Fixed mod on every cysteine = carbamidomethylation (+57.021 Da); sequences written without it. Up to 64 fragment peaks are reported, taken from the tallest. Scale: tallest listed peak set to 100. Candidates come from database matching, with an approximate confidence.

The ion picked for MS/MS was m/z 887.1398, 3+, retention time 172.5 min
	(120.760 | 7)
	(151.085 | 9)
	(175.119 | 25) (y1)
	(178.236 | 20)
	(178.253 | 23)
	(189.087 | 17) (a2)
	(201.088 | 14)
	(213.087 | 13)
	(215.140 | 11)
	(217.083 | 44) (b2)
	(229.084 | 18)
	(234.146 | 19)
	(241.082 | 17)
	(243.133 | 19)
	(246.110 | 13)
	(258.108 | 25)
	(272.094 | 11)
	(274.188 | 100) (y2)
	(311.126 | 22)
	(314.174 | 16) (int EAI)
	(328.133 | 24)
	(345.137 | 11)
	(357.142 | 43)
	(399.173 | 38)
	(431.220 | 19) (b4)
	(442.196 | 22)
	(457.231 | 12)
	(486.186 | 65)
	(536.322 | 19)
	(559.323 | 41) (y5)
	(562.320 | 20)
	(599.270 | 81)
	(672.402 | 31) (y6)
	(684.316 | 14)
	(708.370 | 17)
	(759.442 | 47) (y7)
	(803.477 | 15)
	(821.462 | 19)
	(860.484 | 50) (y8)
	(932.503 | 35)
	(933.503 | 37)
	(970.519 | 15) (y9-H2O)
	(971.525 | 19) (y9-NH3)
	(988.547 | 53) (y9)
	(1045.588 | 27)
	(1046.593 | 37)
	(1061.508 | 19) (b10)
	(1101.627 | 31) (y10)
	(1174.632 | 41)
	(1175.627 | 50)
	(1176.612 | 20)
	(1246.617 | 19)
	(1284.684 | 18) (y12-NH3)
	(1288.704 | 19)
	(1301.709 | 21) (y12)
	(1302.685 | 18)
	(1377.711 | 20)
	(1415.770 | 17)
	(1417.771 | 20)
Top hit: SELTSTEAIELAIEALQTSLGIDVR (confidence 0.99)
Modifications: none
Calculated mass: 2658.3964 Da
Precursor error: +0.5 ppm
Explained intensity: 36%
Bond coverage: 12 of 24
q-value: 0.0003
Protein match: Proteasome subunit alpha type-6 (pas-1, O17586)
Protein positions: 187-211
Organism: Caenorhabditis elegans
Observed mass: 2658.398 Da
Residues whose order the peaks leave open: S1-E2, L3-T4, S5-E10, L11-I13, E14-A15, G21-D23

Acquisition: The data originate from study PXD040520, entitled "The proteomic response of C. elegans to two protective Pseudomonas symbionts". Taxon: Caenorhabditis elegans. Sample conditions: material: whole body; genotype: wild type; treatment: Escherichia coli OP50 (control); time: 12 h post L4 (young adult); medium: peptone-free medium plates. Proteins were cut into peptides with trypsin. Setup: Orbitrap Fusion Lumos, HCD.